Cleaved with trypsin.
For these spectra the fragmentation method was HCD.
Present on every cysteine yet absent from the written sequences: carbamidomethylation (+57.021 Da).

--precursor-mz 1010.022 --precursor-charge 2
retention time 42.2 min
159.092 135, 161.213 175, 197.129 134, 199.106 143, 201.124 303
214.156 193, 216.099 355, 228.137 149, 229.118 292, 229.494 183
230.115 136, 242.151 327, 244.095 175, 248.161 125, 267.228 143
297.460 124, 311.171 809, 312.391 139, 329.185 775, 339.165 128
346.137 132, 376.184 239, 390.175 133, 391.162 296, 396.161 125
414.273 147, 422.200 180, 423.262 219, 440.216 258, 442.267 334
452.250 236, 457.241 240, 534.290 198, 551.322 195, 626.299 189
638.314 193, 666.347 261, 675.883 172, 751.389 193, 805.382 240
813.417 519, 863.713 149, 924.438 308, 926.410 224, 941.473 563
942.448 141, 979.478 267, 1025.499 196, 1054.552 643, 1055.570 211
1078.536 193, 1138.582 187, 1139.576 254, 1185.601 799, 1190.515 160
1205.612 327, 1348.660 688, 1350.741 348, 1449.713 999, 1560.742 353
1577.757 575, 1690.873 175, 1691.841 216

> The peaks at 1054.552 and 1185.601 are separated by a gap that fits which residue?
Gap of 131.049 observed, consistent with residue mass 131.040 for methionine (M).

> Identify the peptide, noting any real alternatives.
LSQLQTYMIQFDQYIK - 99%

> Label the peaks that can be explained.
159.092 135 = ?, 161.213 175 = ?, 197.129 134 = ?, 199.106 143 = ?, 201.124 303 = b2
214.156 193 = internal-QL-CO, 216.099 355 = internal-SQ, 228.137 149 = ?, 229.118 292 = ?, 229.494 183 = ?
230.115 136 = internal-QT, 242.151 327 = internal-QL, 244.095 175 = internal-DQ, 248.161 125 = ?, 267.228 143 = ?
297.460 124 = ?, 311.171 809 = b3-H2O, 312.391 139 = ?, 329.185 775 = b3, 339.165 128 = ?
346.137 132 = ?, 376.184 239 = ?, 390.175 133 = ?, 391.162 296 = internal-QFD, 396.161 125 = internal-TYM
414.273 147 = a4, 422.200 180 = ?, 423.262 219 = y3, 440.216 258 = ?, 442.267 334 = b4
452.250 236 = ?, 457.241 240 = internal-SQLQ, 534.290 198 = y4-NH3, 551.322 195 = y4, 626.299 189 = ?
638.314 193 = ?, 666.347 261 = y5, 675.883 172 = ?, 751.389 193 = ?, 805.382 240 = ?
813.417 519 = y6, 863.713 149 = ?, 924.438 308 = y7-NH3, 926.410 224 = ?, 941.473 563 = y7
942.448 141 = ?, 979.478 267 = ?, 1025.499 196 = ?, 1054.552 643 = y8, 1055.570 211 = ?
1078.536 193 = ?, 1138.582 187 = ?, 1139.576 254 = ?, 1185.601 799 = y9, 1190.515 160 = ?
1205.612 327 = ?, 1348.660 688 = y10, 1350.741 348 = ?, 1449.713 999 = y11, 1560.742 353 = y12-NH3
1577.757 575 = y12, 1690.873 175 = y13, 1691.841 216 = ?

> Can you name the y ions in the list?
y3, y4, y5, y6, y7, y8, y9, y10, y11, y12 and y13.

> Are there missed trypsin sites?
It has none.

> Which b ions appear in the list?
b2, b3 and b4.

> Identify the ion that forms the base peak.
The annotation at m/z 1449.713 is y11, which stands for the last 11 residues (TYMIQFDQYIK), charge 1+.